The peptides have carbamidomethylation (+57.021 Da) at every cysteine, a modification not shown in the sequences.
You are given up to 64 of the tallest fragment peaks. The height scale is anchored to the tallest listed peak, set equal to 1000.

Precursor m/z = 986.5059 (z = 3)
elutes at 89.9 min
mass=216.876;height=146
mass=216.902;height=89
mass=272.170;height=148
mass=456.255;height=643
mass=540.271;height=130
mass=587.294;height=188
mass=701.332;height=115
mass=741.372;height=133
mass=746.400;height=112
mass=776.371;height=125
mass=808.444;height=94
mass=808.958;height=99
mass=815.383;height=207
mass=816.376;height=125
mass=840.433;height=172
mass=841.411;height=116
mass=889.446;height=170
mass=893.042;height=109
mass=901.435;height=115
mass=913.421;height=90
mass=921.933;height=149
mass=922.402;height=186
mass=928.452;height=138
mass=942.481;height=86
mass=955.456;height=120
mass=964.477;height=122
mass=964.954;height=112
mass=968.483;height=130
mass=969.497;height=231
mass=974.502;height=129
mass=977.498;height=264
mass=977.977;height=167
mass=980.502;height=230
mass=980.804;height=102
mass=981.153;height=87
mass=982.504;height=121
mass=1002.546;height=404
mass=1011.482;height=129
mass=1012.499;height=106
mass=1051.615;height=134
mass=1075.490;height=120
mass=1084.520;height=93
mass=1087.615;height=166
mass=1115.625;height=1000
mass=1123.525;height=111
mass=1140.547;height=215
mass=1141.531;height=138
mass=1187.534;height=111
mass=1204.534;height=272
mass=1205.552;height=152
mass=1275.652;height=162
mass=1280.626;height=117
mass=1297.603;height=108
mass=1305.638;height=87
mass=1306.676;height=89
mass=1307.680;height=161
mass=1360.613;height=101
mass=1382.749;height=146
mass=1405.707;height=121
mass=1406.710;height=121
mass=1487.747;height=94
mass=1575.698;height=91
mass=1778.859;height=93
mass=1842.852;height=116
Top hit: RVPFM[+15.9949]ELIIPGITNGVEM[+15.9949]LNNMPSPR (0.99)
Molecular formula: C129H213N35O38S3; Calculated monoisotopic mass: 2956.4973 Da; Mass error: -0.5 ppm; Intensity explained: 51%; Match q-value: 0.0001; From protein: Sulfotransferase 1 family member D1 (Sult1d1, Q3UZZ6); Protein's organism: Mus musculus
Peak identities:
mass=216.876;height=146 (?)
mass=216.902;height=89 (?)
mass=272.170;height=148 (y2)
mass=456.255;height=643 (y4)
mass=540.271;height=130 (int. PGITNG)
mass=587.294;height=188 (y5)
mass=701.332;height=115 (y6)
mass=741.372;height=133 (?)
mass=746.400;height=112 (?)
mass=776.371;height=125 (b6)
mass=808.444;height=94 (?)
mass=808.958;height=99 (?)
mass=815.383;height=207 (y7)
mass=816.376;height=125 (?)
mass=840.433;height=172 (?)
mass=841.411;height=116 (?)
mass=889.446;height=170 (b7)
mass=893.042;height=109 (?)
mass=901.435;height=115 (?)
mass=913.421;height=90 (y17-NH3 2+)
mass=921.933;height=149 (y17 2+)
mass=922.402;height=186 (?)
mass=928.452;height=138 (y8)
mass=942.481;height=86 (?)
mass=955.456;height=120 (?)
mass=964.477;height=122 (?)
mass=964.954;height=112 (?)
mass=968.483;height=130 (?)
mass=969.497;height=231 (y18-H2O 2+)
mass=974.502;height=129 (?)
mass=977.498;height=264 (?)
mass=977.977;height=167 (?)
mass=980.502;height=230 (prec-H2O 3+)
mass=980.804;height=102 (prec-NH3 3+)
mass=981.153;height=87 (?)
mass=982.504;height=121 (?)
mass=1002.546;height=404 (b8)
mass=1011.482;height=129 (?)
mass=1012.499;height=106 (?)
mass=1051.615;height=134 (b9-CH4SO)
mass=1075.490;height=120 (y9)
mass=1084.520;height=93 (?)
mass=1087.615;height=166 (?)
mass=1115.625;height=1000 (b9)
mass=1123.525;height=111 (?)
mass=1140.547;height=215 (?)
mass=1141.531;height=138 (?)
mass=1187.534;height=111 (y10-NH3)
mass=1204.534;height=272 (y10)
mass=1205.552;height=152 (?)
mass=1275.652;height=162 (?)
mass=1280.626;height=117 (?)
mass=1297.603;height=108 (?)
mass=1305.638;height=87 (?)
mass=1306.676;height=89 (?)
mass=1307.680;height=161 (?)
mass=1360.613;height=101 (y12)
mass=1382.749;height=146 (b12)
mass=1405.707;height=121 (?)
mass=1406.710;height=121 (?)
mass=1487.747;height=94 (?)
mass=1575.698;height=91 (y14)
mass=1778.859;height=93 (y17-CH4SO)
mass=1842.852;height=116 (y17)

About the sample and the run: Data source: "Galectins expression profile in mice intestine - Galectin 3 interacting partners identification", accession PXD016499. The sample was prepared from Mus musculus. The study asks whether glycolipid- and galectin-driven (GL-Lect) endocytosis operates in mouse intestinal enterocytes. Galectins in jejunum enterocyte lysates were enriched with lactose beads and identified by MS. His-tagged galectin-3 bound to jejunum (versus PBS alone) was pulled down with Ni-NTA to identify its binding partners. The digest was prepared with trypsin. The spectra were recorded with HCD fragmentation.